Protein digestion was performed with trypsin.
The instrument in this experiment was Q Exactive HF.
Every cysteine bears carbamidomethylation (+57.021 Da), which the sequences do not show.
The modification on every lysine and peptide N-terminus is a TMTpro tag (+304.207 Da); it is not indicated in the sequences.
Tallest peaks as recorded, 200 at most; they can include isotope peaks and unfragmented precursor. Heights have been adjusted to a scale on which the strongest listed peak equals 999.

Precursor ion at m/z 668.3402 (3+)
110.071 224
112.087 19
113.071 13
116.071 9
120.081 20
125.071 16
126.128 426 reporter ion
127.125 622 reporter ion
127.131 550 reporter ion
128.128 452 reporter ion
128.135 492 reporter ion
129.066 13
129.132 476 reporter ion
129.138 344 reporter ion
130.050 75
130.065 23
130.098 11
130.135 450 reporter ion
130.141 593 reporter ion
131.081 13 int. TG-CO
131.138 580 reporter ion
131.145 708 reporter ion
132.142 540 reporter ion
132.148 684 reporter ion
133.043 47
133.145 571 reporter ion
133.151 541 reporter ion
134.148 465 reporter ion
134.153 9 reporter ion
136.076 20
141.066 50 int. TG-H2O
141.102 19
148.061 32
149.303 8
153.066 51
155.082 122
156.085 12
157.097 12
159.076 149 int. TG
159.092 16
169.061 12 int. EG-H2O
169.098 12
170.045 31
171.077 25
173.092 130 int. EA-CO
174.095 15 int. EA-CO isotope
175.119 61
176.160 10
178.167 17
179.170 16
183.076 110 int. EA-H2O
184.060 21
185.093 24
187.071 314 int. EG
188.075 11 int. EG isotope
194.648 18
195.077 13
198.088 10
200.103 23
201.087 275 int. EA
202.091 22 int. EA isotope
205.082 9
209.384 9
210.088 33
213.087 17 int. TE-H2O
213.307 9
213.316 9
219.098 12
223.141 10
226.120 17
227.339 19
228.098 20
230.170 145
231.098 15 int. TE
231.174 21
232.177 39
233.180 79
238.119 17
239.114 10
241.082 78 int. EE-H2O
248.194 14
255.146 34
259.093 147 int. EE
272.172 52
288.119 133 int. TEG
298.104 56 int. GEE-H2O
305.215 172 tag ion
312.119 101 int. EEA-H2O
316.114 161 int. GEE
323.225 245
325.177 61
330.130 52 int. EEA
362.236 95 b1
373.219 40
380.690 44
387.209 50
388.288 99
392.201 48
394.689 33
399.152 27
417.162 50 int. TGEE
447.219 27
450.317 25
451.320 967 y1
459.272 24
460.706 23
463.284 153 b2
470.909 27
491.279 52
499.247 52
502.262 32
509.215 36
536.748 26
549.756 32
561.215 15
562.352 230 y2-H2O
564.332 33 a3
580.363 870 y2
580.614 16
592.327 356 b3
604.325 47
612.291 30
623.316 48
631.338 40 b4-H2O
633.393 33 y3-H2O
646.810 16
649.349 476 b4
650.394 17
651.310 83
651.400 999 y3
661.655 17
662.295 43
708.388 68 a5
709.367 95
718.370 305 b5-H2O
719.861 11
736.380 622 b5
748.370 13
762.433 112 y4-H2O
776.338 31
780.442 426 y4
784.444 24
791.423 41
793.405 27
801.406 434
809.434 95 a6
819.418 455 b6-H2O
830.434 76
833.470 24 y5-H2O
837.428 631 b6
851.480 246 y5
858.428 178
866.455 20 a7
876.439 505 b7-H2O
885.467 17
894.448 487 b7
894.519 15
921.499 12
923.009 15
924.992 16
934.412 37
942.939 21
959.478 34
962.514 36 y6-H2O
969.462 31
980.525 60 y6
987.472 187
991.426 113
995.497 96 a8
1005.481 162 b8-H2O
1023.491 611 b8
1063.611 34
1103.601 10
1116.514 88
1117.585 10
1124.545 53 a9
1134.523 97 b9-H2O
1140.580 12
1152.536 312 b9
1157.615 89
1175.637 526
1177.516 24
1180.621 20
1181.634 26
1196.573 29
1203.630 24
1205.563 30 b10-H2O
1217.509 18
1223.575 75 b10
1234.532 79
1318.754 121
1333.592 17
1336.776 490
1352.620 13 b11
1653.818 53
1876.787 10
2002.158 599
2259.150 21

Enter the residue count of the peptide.
The peptide has 14 residues.

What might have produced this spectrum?
GTEGSTGEEAEAEK
Match confidence: confident

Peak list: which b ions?
b1, b2, b3, b4, b5, b6, b7, b8, b9, b10 and b11.

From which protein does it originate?
Amphiphysin (Amph, O08838), residues 473 to 486.